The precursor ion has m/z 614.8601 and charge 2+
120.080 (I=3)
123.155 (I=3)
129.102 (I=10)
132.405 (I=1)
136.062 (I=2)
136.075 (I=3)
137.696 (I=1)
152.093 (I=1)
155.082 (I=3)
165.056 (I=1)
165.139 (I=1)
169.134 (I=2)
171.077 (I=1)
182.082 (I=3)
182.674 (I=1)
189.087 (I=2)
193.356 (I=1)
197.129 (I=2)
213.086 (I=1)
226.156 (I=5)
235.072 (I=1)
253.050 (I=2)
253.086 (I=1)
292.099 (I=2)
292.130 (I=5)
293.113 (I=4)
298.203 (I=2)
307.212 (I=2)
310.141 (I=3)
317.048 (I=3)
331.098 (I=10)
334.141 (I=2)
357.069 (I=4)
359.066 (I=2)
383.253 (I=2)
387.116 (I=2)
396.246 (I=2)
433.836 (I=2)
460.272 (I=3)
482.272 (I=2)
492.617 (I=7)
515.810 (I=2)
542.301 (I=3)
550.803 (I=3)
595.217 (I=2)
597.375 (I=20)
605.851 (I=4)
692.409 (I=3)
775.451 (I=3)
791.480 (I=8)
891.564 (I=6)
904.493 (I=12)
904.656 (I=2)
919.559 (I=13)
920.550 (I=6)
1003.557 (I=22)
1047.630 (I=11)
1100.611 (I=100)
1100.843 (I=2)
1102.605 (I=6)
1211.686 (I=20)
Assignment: KPVERPLVQY (99%)
Calculated mass: 1227.6976 Da; Precursor mass error: +6.6 ppm; Explained intensity: 58%; Bonds covered: 6 of 9; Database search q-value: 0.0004; Precursor neutral mass: 1227.706 Da; Residues whose order the peaks leave open: R5-V8
Fragment annotation: 182.08: y1 +Y; 310.14: y2 +Q; 775.45: y6; 904.49: y7 +E; 1003.56: y8 +V; 1100.61: y9 +P; 550.80: y9++; 226.16: b2 +KP; 919.56: b8; 1047.63: b9 +Q; 292.13: y2-H2O; 293.11: y2-NH3; 542.30: y9-NH3++; 307.21: b3-H2O; 515.81: b9-NH3++; 605.85: precursor-H2O++; 169.13: int. PV-CO; 197.13: int. PV; 482.27: int. PVER; 692.41: int. PVERPL; 136.08: Imm-Y

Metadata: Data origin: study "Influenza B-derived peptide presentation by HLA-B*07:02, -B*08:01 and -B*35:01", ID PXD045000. The sample was obtained from Homo sapiens. The sample: strain: C1R.B*35:01; material: B-lymphoblastoid cells; genotype: transfected with HLA-B*35:01; treatment: uninfected; extract: HLA class I peptides immunopurified with W6/32 antibody; fraction: pool 5. Data were acquired on peptides that had not been treated with a protease. The instrument used was Q Exactive.